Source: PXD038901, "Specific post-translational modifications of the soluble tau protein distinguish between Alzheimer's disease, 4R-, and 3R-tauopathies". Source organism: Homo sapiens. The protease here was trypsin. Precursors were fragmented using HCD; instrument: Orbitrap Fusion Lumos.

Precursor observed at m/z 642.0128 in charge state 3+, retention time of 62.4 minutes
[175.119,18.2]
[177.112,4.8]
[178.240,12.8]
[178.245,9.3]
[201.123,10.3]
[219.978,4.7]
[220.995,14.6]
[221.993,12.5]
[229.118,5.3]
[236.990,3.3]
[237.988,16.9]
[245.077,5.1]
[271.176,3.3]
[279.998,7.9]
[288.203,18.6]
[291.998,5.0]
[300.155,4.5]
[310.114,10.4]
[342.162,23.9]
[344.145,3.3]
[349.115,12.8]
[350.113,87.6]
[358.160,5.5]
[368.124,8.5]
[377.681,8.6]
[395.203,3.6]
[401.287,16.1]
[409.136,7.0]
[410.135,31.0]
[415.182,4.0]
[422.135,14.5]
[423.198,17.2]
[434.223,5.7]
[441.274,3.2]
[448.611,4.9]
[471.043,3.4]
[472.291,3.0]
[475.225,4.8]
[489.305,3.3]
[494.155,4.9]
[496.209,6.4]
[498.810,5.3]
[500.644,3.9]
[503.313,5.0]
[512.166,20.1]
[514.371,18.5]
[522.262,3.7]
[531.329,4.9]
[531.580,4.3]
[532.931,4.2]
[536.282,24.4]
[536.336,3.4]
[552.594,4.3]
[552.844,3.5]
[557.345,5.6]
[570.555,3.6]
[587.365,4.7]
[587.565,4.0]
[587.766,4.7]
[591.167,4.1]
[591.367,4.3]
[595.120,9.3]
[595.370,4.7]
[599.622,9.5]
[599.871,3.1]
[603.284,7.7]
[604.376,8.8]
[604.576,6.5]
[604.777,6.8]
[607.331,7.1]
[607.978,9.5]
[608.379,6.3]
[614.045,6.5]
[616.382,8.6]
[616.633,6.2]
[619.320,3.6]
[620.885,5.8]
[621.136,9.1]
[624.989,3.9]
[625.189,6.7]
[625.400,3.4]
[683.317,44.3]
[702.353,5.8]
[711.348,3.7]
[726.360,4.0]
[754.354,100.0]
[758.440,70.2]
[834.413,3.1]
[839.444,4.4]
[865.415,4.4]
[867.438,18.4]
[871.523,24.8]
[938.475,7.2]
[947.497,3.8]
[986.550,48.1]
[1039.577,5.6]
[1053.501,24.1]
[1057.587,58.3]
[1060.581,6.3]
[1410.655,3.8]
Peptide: (+43.01)-EHLLM(+15.99)ALADLDELLIR
Probability correct: 85%
Runners-up: nothing close
PTMs: carbamylation on the N-terminus and oxidation on M5; Chemical formula: C84H142N22O27S; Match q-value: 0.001; Protein match: Basement membrane-specific heparan sulfate proteoglycan core protein (HSPG2, P98160); Precursor neutral mass: 1923.017 Da
Annotation: y1 = 175.119, y2 = 288.203, y3 = 401.287, y4 = 514.371, y6 = 758.440, y7 = 871.523, y8 = 986.550, y9 = 1057.587, b2 = 310.114, b3 = 423.198, b4 = 536.282, b5 = 683.317, b5^2 = 342.162, b6 = 754.354, b6^2 = 377.681, b7 = 867.438, b7^2 = 434.223, b8 = 938.475, b9 = 1053.501, b12 = 1410.655, y2-17 = 271.176, y5-18 = 625.400, y9-18 = 1039.577, b5-64 = 619.320, a3 = 395.203, a6 = 726.360, a7 = 839.444, DL-28 internal = 201.123, DL internal = 229.118, DE internal = 245.077, LAD internal = 300.155, DLD internal = 344.145, LDE internal = 358.160, ADLD internal = 415.182